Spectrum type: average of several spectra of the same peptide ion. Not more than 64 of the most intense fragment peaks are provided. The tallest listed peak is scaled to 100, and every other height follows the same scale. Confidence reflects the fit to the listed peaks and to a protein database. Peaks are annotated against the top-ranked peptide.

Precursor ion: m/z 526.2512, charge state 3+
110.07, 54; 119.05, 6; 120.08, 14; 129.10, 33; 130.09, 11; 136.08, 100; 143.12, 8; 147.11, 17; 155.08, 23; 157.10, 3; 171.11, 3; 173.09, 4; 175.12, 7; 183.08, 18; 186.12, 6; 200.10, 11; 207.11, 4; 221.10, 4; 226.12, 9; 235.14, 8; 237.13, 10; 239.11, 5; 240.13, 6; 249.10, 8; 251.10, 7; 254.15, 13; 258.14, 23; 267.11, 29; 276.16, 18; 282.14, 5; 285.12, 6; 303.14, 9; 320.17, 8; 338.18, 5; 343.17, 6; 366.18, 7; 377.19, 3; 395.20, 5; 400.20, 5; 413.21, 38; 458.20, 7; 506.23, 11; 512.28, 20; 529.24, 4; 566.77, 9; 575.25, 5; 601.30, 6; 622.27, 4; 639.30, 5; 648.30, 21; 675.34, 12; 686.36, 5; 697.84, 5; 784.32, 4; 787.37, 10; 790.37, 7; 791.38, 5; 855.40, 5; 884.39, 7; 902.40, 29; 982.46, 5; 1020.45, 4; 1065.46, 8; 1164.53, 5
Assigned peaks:
y_1	147.11
y_2	276.16
y_3	413.21
y_3²⁺	207.11
y_4	512.28
y_5	675.34
y_5²⁺	338.18
y_6	790.37
y_9²⁺	566.77
y_10²⁺	648.30
y_11²⁺	697.84
b_2	183.08
b_3	282.14
b_5	601.30
b_7	787.37
b_8	902.40
b_9	1065.46
b_10	1164.53
y_1-H2O	129.10
y_1-NH3	130.09
y_2-H2O	258.14
y_3-H2O	395.20
y_10-H2O²⁺	639.30
b_8-H2O	884.39
a_2	155.08
a_3	254.15
internal AV-CO	143.12
internal AV	171.11
internal VH	237.13
internal HE-CO	239.11
internal HE-H2O	249.10
internal HE	267.11
internal YR	320.17
internal RAD	343.17
internal VHE	366.18
internal YVH	400.20
internal RADD	458.20
internal YRAD	506.23
internal YVHE	529.24
immonium H	110.07
immonium Y	136.08
y_6 isotope	791.38
Top hit: Q(pyro)AVYRADDYVHEK, 0.99
Mods: cyclisation to pyroglutamate on Q1
Residues whose order the peaks leave open: Q1-A2, A6-D7

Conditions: This sample is of Escherichia coli origin. Note that fragmentation was by HCD.